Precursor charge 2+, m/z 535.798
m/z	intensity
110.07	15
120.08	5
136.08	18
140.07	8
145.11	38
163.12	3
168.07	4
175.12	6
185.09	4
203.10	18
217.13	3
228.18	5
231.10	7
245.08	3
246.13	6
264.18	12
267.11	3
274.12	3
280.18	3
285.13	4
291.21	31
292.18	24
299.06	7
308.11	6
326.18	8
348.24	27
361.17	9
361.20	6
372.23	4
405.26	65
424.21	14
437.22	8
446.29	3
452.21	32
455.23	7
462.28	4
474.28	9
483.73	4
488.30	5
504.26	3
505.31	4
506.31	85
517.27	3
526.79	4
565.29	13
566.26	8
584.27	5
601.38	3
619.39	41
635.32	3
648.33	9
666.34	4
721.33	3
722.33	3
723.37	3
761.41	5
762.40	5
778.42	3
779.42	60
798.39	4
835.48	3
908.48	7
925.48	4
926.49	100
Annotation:
- 291.21: y1+
- 348.24: y2+
- 405.26: y3+
- 506.31: y4+
- 619.39: y5+
- 779.42: y6+
- 292.18: b1+
- 452.21: b2+
- 565.29: b3+
- 666.34: b4+
- 723.37: b5+
- 488.30: y4-H2O+
- 601.38: y5-H2O+
- 761.41: y6-H2O+
- 762.40: y6-NH3+
- 648.33: b4-H2O+
- 264.18: a1+
- 424.21: a2+
- 526.79: p-H2O++
- 246.13: int C[+57.0215]L-CO
- 274.12: int C[+57.0215]L
- 120.08: F immonium
- 145.11: intact tag
Candidates: {"[+144.1021]-FC[+57.0215]LTGGK[+144.1021]": "high, 99%"}
Mods: an iTRAQ 4-plex tag on the N-terminus, carbamidomethylation on C2 and an iTRAQ 4-plex tag on K7
Formula: C42[13C]6H79N11[15N]2O12S
Monoisotopic mass: 1069.5834 Da
Intensity explained: 60%
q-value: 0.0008
Protein: Cytosolic 5'-nucleotidase 1B (Nt5c1b, Q91YE9)
Taxon: Mus musculus
Measured neutral mass: 1069.581 Da

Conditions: Species sampled: Mus musculus. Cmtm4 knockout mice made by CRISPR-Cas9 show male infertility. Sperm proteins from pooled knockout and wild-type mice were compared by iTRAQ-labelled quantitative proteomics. Experimental condition: material: sperm; itraq mix: Cmtm4 knockout and wild type. Proteins were subjected to digestion with trypsin. Instrument | Q Exactive.